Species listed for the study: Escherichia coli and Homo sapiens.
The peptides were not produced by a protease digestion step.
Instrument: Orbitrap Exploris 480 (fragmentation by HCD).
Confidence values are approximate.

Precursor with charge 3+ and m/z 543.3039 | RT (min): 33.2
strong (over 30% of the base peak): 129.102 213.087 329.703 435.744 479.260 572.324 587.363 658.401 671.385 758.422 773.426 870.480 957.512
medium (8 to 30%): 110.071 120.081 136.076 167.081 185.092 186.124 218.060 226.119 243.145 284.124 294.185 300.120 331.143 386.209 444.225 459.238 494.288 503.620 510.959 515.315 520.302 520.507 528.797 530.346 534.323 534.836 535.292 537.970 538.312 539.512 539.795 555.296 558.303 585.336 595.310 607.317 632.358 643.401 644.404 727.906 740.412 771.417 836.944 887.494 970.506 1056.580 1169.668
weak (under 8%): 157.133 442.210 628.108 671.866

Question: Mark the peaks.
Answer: {"internal-SP-H2O": 167.081, "internal-SP": 185.092, "internal-PD": 213.087, "internal-NC": 218.060, "b2-NH3": 226.119, "b2": 243.145, "internal-PDA": 284.124, "y6++": 294.185, "internal-SPD": 300.120, "y7++": 329.703, "internal-NCI": 331.143, "y9++": 435.744, "b4-NH3": 442.210, "internal-NCII": 444.225, "b4": 459.238, "y10++": 479.260, "y11++": 528.797, "y5": 530.346, "b5-NH3": 555.296, "b5": 572.324, "y12++": 585.336, "y6": 587.363, "a6": 643.401, "y7": 658.401, "b6": 671.385, "b7-H2O": 740.412, "b7": 758.422, "y8": 773.426, "y9": 870.480, "y10": 957.512, "b9": 970.506, "y11": 1056.580, "y12": 1169.668}

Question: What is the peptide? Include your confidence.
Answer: KNCIIVSPDAGGAKRV [very high, 99%]

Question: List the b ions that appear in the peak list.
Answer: b2, b4, b5, b6, b7 and b9.

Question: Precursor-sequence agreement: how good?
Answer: We calculate m/z 543.3031, so the error is +1.4 ppm.

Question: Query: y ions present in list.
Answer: y5, y6, y7, y8, y9, y10, y11 and y12.